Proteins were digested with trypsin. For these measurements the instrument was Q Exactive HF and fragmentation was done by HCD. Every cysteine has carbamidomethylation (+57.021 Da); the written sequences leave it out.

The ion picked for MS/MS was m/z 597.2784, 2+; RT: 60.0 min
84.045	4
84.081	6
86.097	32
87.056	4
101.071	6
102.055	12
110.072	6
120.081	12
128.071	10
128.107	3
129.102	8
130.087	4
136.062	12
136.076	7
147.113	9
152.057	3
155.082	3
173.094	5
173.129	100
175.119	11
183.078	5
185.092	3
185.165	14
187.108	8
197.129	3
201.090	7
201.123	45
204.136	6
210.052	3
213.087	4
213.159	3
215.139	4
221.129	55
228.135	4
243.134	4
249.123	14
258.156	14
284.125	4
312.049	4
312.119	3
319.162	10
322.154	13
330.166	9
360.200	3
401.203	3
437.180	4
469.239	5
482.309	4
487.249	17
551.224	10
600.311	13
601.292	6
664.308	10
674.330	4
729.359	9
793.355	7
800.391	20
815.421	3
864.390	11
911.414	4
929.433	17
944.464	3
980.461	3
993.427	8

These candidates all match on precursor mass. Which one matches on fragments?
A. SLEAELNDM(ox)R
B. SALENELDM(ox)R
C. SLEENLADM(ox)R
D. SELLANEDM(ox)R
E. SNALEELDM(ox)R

A
The counts of b and y ions that match are 11 for A, 5 for B, 7 for C, 5 for D and 3 for E.

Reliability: 0.99
Peak identities:
mz,ion
175.119,y1
322.154,y2
437.180,y3
551.224,y4
664.308,y5
793.355,y6
864.390,y7
993.427,y8
201.123,b2
330.166,b3
401.203,b4
258.156,y2-64
600.311,y5-64
800.391,y7-64
929.433,y8-64
173.129,a2
84.045,E-18 immonium
86.097,L/I immonium
87.056,N immonium
102.055,E immonium